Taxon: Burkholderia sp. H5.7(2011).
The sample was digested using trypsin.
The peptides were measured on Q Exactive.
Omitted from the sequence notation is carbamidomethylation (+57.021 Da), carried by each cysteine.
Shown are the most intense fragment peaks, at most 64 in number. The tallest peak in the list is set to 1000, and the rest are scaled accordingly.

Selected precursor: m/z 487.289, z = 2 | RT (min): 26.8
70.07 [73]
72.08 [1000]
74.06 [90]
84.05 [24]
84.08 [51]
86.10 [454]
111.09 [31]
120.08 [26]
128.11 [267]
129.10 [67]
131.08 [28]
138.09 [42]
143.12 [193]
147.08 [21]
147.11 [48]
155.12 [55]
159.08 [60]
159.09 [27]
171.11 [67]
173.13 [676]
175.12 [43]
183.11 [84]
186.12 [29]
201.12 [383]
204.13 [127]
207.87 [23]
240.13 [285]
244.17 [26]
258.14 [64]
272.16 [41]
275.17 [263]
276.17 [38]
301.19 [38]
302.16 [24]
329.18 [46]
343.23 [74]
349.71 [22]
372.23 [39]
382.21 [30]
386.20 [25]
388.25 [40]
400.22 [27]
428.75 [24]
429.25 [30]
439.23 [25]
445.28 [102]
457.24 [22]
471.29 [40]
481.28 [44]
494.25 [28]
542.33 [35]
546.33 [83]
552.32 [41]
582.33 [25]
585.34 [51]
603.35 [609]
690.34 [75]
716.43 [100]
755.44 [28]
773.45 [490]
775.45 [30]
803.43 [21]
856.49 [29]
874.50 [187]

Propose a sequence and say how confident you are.
VTGIGTGIAGK (confidence 99%)

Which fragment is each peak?
72.08 -> immonium V | 74.06 -> immonium T | 84.08 -> immonium K-NH3 | 86.10 -> immonium L/I | 129.10 -> y1-H2O | 131.08 -> TG-CO internal | 143.12 -> GI-CO internal | 147.11 -> y1 | 159.08 -> TG internal | 171.11 -> GI internal | 173.13 -> a2 | 183.11 -> b2-H2O | 186.12 -> y2-H2O | 201.12 -> b2 | 204.13 -> y2 | 240.13 -> b3-H2O | 258.14 -> b3 | 272.16 -> TGI internal | 275.17 -> y3 | 329.18 -> TGIG internal | 349.71 -> y8-H2O^2 | 388.25 -> y4 | 428.75 -> y10-H2O^2 | 445.28 -> y5 | 546.33 -> y6 | 585.34 -> y7-H2O | 603.35 -> y7 | 716.43 -> y8 | 755.44 -> y9-H2O | 773.45 -> y9 | 856.49 -> y10-H2O | 874.50 -> y10

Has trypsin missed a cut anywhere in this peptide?
The peptide contains none.

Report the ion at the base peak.
That's immonium V at m/z 72.08, in other words the immonium ion of valine.

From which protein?
Peptidase S1 (WM16_30770, A0A125JX47, Burkholderia ubonensis), residues 370 to 380; number of other genes with the same peptide: 2.

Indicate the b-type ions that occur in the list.
b2 and b3.